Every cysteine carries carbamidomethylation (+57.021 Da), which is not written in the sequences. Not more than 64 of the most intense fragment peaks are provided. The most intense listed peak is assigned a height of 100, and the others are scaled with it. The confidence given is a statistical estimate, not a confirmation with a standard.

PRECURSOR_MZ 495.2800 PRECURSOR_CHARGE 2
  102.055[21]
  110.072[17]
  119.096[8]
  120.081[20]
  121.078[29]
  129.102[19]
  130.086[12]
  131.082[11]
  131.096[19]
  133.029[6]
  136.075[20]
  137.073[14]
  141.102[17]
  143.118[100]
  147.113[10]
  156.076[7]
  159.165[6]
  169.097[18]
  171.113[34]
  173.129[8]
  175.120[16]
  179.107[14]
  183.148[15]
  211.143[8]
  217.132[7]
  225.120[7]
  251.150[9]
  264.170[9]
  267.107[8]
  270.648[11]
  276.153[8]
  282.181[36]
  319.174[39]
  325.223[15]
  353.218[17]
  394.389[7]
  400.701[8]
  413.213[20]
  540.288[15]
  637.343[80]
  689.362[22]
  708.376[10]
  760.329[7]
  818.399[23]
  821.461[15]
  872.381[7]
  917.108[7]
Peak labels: y7 = 637.343 | y7^2 = 319.174 | b3 = 282.181 | b2 = 169.097 | b4 = 353.218 | a2 = 141.102 | y1 = 175.120 | y9 = 821.461 | a4 = 325.223 | y6 = 540.288 | y6^2 = 270.648 | y8 = 708.376 | b3-18 = 264.170
First choice: APLAPPPGGGR [very high, 99%]
PTMs: none
Calculated mass: 988.5454 Da
Precursor error: +0.0 ppm
Matched intensity: 36%
Backbone bonds with an ion: 5 of 10
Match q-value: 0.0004
Protein match: NECAP PHear domain-containing protein (LOC112289754, A0A2K1JPI3)
Position in protein: 200-210
Species: Physcomitrium patens

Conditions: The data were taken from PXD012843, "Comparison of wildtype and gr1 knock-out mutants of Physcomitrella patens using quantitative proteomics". organism=Physcomitrium patens. The sample: material: protonema; treatment: high light; time: 1 h; mixed genotypes: wild type background (plastid roGFP2 sensor line) and gr1 knockout. Peptides were produced with trypsin as the protease. Mass spectrometer: Q Exactive. Fragmentation method: HCD.